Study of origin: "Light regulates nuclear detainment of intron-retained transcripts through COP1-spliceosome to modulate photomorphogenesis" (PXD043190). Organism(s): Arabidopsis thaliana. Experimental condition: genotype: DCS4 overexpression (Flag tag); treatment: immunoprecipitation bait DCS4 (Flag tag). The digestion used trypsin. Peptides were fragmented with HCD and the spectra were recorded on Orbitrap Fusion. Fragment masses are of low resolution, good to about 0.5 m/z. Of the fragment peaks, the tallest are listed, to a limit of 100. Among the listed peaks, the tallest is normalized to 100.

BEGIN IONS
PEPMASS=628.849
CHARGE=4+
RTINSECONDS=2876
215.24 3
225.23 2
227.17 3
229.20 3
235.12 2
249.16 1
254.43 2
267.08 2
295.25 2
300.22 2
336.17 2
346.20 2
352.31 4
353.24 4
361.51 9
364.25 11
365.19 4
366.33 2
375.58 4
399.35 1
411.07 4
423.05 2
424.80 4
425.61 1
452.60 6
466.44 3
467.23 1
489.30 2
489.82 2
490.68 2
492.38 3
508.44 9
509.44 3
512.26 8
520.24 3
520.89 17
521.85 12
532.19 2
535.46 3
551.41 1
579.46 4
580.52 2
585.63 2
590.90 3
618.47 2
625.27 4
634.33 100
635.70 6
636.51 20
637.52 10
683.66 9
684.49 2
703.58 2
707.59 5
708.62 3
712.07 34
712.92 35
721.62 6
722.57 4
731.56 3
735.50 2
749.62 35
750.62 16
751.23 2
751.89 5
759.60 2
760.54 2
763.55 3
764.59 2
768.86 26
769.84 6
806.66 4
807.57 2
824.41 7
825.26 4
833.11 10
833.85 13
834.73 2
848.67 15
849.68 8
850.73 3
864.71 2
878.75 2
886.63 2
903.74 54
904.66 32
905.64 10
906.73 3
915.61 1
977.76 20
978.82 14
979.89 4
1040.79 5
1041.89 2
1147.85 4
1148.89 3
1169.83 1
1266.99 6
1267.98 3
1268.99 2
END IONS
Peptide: TIHGGIGLVELGVPEHPVAQPVHR
How sure: near certain, 99%
Theoretical neutral mass: 2511.3710 Da
Bond coverage: 14 of 23
Observed mass: 2511.367 Da
Order not fixed by the main ion series: T1-I2, G7-L8, P14-E15, H16-P17, A19-Q20, P21-R24
Peak annotations: 508.44 -> y4; 707.59 -> y6; 806.66 -> y7; 1040.79 -> y9; 520.89 -> y9++; 634.33 -> y11++; 683.66 -> y12++; 712.07 -> y13++; 768.86 -> y14++; 833.11 -> y15++; 215.24 -> b2; 352.31 -> b3; 466.44 -> b5; 579.46 -> b6; 749.62 -> b8; 848.67 -> b9; 977.76 -> b10; 1147.85 -> b12; 886.63 -> y8-NH3; 731.56 -> b8-H2O; 636.51 -> y5 or b7; 903.74 -> y8 or b18++; 509.44 -> y4 M+1; 580.52 -> b6 M+1; 708.62 -> y6 M+1; 750.62 -> b8 M+1; 807.57 -> y7 M+1; 849.68 -> b9 M+1; 978.82 -> b10 M+1; 1041.89 -> y9 M+1; 1148.89 -> b12 M+1